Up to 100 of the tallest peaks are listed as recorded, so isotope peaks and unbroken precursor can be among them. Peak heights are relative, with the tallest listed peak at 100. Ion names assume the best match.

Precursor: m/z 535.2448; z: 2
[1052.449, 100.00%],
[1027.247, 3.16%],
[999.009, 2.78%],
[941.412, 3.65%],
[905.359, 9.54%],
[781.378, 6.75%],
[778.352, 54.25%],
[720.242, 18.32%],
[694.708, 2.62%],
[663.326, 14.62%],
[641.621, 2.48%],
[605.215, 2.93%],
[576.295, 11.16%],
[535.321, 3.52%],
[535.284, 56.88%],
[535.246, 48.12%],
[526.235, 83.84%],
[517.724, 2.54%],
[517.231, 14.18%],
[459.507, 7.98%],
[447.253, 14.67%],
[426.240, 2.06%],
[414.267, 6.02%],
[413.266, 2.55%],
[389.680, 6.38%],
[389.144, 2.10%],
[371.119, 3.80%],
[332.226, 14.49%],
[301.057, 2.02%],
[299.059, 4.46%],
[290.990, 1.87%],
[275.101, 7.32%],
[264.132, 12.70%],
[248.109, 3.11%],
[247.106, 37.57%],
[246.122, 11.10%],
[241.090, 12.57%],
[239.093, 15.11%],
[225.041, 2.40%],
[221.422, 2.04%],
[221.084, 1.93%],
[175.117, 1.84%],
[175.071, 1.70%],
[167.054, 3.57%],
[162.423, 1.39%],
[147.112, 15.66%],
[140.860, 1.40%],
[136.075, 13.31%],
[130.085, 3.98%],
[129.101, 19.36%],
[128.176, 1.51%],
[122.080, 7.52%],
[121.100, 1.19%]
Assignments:
129.101: y1-18
130.085: y1-17
136.075: immonium Y
147.112: y1
264.132: a2
275.101: b2-17
332.226: y3
389.144: b3-18
389.680: y7^2
447.253: y4
526.235: parent-18^2
576.295: y5
605.215: b5-18
663.326: y6
720.242: b6-18
778.352: y7
905.359: b8-18
941.412: y8
Sequence: QYDSEDGKK
Confidence: 99%
Other candidates: none close
Modified residues: none
Elemental formula: C44H68N12O19
Calculated monoisotopic mass: 1068.4724 Da
Explained intensity: 45%
Backbone bonds with an ion: 7 of 8
Observed mass: 1068.475 Da
Stretches of unproven order: G7-K8

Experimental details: The sample is from Arabidopsis thaliana. Experimental condition: strain: Col-0; extract: anti-YFP co-immunoprecipitate. Proteolytic enzyme: trypsin. The mass spectrometer was Q Exactive. Peaks come from MaxQuant's processed lists, in which most multiply charged fragments are given as 1+.